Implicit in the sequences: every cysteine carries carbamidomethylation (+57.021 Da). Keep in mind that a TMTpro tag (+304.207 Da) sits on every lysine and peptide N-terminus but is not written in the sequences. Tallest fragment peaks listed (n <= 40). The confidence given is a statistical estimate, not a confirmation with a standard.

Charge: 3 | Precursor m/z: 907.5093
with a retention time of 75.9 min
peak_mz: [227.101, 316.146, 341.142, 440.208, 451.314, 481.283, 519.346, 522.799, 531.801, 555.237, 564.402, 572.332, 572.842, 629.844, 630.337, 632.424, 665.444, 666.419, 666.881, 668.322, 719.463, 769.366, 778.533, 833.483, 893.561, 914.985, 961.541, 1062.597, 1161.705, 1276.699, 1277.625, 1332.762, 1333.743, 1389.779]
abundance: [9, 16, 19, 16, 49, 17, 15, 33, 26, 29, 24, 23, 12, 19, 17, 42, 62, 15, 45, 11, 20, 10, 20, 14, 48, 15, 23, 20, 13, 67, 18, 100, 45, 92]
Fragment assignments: {"y1 +K": 451.314, "b2 +TI": 519.346, "b3 +L": 632.424, "b4 +S": 719.463, "b5 +N": 833.483, "b6 +Q": 961.541, "b7 +T": 1062.597, "b9 +VD": 1276.699, "b10 +I": 1389.779, "int. TVD": 316.146, "int. PEN": 341.142, "int. PENV": 440.208, "int. PENVD": 555.237, "int. PENVDI": 668.322}
Best match: TILSNQTVDIPENVDINVK (strong)
Mods: only the fixed ones
Formula: C107[13C]14H204N26[15N]4O39
Calculated monoisotopic mass: 2719.5253 Da
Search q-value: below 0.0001
Organism: Bos taurus
Residues whose order the peaks leave open: T1-I2, V8-D9, P11-V18

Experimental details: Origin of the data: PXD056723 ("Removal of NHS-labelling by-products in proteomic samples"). The study's record names Homo sapiens and Bos taurus. Recorded for this sample: strain: Expi293; material: cell line tryptic peptides; treatment: Tris quench. Proteolysis: trypsin. Acquired on Orbitrap Ascend with HCD.